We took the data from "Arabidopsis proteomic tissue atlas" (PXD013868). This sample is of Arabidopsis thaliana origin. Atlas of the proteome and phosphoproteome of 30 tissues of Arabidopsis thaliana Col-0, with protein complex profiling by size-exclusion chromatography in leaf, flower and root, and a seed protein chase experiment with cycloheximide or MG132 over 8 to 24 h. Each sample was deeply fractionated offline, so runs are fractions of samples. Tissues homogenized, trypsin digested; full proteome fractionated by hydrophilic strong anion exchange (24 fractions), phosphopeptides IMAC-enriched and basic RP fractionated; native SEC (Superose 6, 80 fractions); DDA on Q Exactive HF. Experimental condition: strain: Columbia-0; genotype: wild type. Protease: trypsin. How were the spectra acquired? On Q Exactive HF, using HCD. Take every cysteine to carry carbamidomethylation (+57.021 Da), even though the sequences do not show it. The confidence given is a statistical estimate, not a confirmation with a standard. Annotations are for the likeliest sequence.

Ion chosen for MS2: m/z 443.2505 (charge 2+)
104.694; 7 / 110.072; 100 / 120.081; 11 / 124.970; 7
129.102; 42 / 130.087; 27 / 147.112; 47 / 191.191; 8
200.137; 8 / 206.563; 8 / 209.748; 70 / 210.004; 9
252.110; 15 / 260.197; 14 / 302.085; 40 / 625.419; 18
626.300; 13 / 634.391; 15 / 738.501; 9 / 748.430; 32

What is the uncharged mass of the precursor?
A neutral mass of 884.486 Da follows from (m/z − 1.00728) × 2.

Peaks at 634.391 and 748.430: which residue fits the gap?
The gap comes to 114.039. The residue that fits is asparagine (N), residue mass 114.043.

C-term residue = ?
Lysine (K)

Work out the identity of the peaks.
immonium H: 110.072
immonium F: 120.081
y1-H2O: 129.102
y1-NH3: 130.087
y1: 147.112
b2: 252.110
y2: 260.197
b5: 626.300
y5: 634.391
y6: 748.430

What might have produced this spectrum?
  HNLFNLK (prob. 0.98)

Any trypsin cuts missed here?
It has none.

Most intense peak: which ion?
The ion immonium H gives the peak at m/z 110.072; it corresponds to the immonium ion of histidine.

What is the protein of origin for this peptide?
Serine carboxypeptidase-like 46 (SCPL46, Q8VY01), residues 199 to 205; it is shared, with other genes numbering 2.

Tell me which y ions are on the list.
y1, y2, y5 and y6.